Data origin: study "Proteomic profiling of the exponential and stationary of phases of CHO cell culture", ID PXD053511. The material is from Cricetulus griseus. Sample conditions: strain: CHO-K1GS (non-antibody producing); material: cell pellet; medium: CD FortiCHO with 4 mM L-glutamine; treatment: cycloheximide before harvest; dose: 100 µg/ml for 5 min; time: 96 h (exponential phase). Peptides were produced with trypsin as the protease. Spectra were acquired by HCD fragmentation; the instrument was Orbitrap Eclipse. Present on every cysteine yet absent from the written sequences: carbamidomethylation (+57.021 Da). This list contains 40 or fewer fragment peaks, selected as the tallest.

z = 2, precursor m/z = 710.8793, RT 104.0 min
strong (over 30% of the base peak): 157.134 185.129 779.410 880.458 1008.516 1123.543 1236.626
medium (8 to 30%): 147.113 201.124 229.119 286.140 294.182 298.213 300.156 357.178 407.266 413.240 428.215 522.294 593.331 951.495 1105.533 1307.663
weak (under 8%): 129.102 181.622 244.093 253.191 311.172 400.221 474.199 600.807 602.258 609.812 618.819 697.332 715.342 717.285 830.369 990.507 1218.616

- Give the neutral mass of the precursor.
  The expression (m/z − 1.00728) × 2 evaluates to 1419.744 Da.

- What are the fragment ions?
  {"147.11": "y1 +K", "294.18": "y2 +F", "407.27": "y3 +I", "522.29": "y4 +D", "593.33": "y5 +A", "779.41": "y6 +W", "880.46": "y7 +T", "951.50": "y8 +A", "1008.52": "y9 +G", "1123.54": "y10 +D", "1236.63": "y11 +L", "618.82": "y11^2+", "1307.66": "y12 +A", "185.13": "b2 +LA", "298.21": "b3 +L", "413.24": "b4 +D", "129.10": "y1-H2O", "990.51": "y9-H2O", "1105.53": "y10-H2O", "1218.62": "y11-H2O", "609.81": "y11-H2O^2+", "157.13": "a2", "201.12": "internal LD-CO", "229.12": "internal LD", "244.09": "internal DGA", "286.14": "internal LDG", "300.16": "internal ALD", "357.18": "internal ALDG", "474.20": "internal TWAD"}

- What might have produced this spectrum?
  {"LALDGATWADIFK": "99%"}

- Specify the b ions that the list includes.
  b2, b3 and b4.

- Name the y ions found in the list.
  y1, y2, y3, y4, y5, y6, y7, y8, y9, y10, y11 and y12.

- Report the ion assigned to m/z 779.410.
  At m/z 779.410 the ion is y6, which denotes the last 6 residues (WADIFK), charge 1+.

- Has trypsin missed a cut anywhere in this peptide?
  No site was missed.